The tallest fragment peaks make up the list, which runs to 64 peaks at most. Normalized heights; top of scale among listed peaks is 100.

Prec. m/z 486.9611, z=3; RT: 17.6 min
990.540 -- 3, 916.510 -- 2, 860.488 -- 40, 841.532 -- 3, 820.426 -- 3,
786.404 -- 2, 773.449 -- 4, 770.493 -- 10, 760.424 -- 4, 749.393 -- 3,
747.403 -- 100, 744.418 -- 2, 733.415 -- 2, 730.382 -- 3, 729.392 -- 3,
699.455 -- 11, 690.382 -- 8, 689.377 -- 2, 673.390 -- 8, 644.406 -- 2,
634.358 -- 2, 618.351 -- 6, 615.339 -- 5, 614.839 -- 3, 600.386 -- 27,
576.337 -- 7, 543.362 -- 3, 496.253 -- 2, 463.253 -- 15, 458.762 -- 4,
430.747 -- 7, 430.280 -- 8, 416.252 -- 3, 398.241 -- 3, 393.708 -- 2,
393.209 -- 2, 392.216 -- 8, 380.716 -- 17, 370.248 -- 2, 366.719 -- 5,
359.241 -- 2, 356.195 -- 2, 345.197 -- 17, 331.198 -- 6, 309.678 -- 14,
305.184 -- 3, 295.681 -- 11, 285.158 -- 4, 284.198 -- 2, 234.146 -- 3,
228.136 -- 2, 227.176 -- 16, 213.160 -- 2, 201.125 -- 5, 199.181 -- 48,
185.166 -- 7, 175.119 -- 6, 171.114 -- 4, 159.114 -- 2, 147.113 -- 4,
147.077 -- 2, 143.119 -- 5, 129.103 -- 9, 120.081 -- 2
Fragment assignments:
mz,ion
175.119,y1
359.241,y3
430.280,y4
543.362,y5
600.386,y6
699.455,y7
770.493,y8
841.532,y9
673.390,y13^2
228.136,b2
618.351,b5
309.678,b5^2
689.377,b6
345.197,b6^2
760.424,b7
380.716,b7^2
916.510,b9
458.762,b9^2
Leading candidate: LNRPHAAVGLAAIR 99%
Modified residues: none; Chemical formula: C64H111N23O16; Calculated mass: 1457.8579 Da; Mass error: +2.4 ppm; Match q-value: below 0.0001; Protein: Radical SAM protein (C3Y92_07695, A0A4P6HJ54); Protein positions: 154-167; Stretches of unproven order: R3-H5, A12-I13

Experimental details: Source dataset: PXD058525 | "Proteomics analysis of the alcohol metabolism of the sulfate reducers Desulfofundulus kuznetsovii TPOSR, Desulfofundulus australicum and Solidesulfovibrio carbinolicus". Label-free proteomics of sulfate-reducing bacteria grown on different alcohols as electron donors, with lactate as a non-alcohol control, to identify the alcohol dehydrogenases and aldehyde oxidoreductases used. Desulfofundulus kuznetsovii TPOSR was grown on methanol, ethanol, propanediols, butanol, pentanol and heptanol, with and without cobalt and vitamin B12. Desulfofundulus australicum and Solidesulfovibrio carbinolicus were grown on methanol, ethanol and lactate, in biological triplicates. Conditions of this sample: material: cells; genotype: wild type; treatment: electron donor: methanol; dose: 20 mM; medium: sulfate basal medium with cobalt and vitamin B12; time: mid-exponential phase. Proteolysis: trypsin. Acquisition details: instrument Orbitrap Exploris 480, fragmentation HCD.